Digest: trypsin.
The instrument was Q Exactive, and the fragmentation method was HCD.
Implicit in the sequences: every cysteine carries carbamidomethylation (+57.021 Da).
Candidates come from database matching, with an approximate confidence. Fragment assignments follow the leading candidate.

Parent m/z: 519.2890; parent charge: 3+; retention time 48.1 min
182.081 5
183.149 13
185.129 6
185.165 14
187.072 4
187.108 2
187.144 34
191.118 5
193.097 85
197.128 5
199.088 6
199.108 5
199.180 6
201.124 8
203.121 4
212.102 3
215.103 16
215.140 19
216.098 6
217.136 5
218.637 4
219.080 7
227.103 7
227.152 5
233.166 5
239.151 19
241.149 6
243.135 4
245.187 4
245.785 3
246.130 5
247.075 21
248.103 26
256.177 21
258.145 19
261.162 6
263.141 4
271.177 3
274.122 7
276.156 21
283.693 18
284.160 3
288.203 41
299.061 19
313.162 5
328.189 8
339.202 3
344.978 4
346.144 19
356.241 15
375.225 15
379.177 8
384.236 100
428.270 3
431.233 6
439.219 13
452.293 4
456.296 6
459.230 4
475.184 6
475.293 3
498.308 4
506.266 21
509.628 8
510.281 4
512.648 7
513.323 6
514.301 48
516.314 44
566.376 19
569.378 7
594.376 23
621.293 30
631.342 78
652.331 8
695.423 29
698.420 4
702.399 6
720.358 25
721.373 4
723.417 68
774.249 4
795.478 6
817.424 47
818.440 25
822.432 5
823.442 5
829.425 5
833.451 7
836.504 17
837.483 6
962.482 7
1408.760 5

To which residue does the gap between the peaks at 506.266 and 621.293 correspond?
The gap comes to 115.027. The residue that fits is aspartate (D), residue mass 115.027.

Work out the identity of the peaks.
| m/z | ion |
|---|---|
| 276.16 | y2 +EK |
| 375.23 | y3 +V |
| 506.27 | y4 +M |
| 621.29 | y5 +D |
| 720.36 | y6 +V |
| 833.45 | y7 +L |
| 962.48 | y8 +E |
| 256.18 | b2 +VR |
| 384.24 | b3 +Q |
| 241.15 | b4^2 +P |
| 594.38 | b5 +L |
| 723.42 | b6 +E |
| 836.50 | b7 +L |
| 258.15 | y2-18 |
| 239.15 | b2-17 |
| 356.24 | a3 |
| 566.38 | a5 |
| 695.42 | a6 |
| 328.19 | int LVD |
| 339.20 | int QPL |
| 346.14 | int VDM |
| 459.23 | int LVDM |
| 475.18 | int DMVE |

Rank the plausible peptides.
VRQPLELVDMVEK
Probability correct: 99%

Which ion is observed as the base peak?
m/z 384.236 is b3: the first 3 residues (VRQ), charge 1+.